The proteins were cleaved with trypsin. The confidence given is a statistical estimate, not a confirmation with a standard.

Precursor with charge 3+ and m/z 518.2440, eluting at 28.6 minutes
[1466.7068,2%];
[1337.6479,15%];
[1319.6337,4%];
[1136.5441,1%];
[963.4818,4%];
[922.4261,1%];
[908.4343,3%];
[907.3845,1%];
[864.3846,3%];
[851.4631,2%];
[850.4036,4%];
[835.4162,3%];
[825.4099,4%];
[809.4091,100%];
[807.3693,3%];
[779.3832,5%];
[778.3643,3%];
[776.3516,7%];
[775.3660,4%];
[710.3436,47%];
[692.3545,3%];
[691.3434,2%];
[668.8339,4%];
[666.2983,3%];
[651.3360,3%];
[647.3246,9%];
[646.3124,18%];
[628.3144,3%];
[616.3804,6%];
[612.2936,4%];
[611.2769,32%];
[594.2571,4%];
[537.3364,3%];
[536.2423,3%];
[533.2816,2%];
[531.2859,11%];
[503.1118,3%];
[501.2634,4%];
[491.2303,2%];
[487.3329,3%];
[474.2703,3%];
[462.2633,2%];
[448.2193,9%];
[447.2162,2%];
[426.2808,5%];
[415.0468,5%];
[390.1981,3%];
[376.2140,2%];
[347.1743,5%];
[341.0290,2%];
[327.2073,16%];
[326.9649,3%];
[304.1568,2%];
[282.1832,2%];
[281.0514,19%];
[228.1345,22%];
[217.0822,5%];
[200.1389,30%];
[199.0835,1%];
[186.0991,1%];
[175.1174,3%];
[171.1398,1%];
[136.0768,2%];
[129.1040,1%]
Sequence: SEYRELEDGGLER (strong)
PTMs: none; Chemical formula: C64H101N19O26; Calculated mass: 1551.7165 Da; Mass error: -4.1 ppm; Share of listed intensity explained: 15%; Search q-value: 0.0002; Residues the ladder does not order: S1-E2, Y3-R4, E5-L6, G10-L11
Assignments: 646.3124: y6, 531.2859: y5, 647.3246: y6 iso1, 217.0822: b2, 1319.6337: y11-NH3, 775.3660: y7, 668.8339: y11++, 628.3144: y6-H2O, 536.2423: b4, 175.1174: y1, 474.2703: y4, 778.3643: b6, 136.0768: imm(Y), 304.1568: y2, 907.3845: b7